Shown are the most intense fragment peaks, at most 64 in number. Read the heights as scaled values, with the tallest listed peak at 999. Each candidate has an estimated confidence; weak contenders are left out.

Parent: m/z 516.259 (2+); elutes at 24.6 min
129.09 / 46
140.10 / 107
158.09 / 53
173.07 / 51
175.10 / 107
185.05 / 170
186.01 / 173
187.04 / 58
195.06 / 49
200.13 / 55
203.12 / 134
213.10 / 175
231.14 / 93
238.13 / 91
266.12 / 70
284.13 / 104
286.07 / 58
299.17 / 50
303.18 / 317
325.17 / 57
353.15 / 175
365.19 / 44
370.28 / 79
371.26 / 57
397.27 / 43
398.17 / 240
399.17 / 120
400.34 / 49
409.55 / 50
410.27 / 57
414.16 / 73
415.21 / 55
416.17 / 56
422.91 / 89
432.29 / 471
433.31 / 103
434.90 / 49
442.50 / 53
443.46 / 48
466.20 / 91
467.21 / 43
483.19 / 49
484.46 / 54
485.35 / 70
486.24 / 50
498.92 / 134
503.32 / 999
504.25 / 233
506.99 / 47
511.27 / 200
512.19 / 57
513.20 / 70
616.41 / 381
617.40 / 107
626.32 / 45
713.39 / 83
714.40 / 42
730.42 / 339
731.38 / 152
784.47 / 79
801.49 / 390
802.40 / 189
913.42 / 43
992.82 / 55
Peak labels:
158.09,y1-NH3
175.10,y1
203.12,a2
213.10,b2-H2O
231.14,b2
284.13,b3-H2O
303.18,y2
398.17,b4-H2O
414.16,y3-H2O
416.17,b4
432.29,y3
433.31,y3 isotope
485.35,y4-H2O
503.32,y4
504.25,y4 isotope
511.27,b5-H2O
616.41,y5
617.40,y5 isotope
713.39,y6-NH3
714.40,y6-NH3 isotope
730.42,y6
731.38,y6 isotope
784.47,y7-NH3
801.49,y7
802.40,y7 isotope
Interpretation: ETANLAEQR - 99%
Mods: none
Calculated mass: 1030.5043 Da
Cleavages seen: 7 of 8
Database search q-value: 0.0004
Measured neutral mass: 1030.503 Da

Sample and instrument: Protein digestion was performed with trypsin. Instrument = Orbitrap Fusion; fragmentation = HCD. Fragment masses are of low resolution, good to about 0.5 m/z.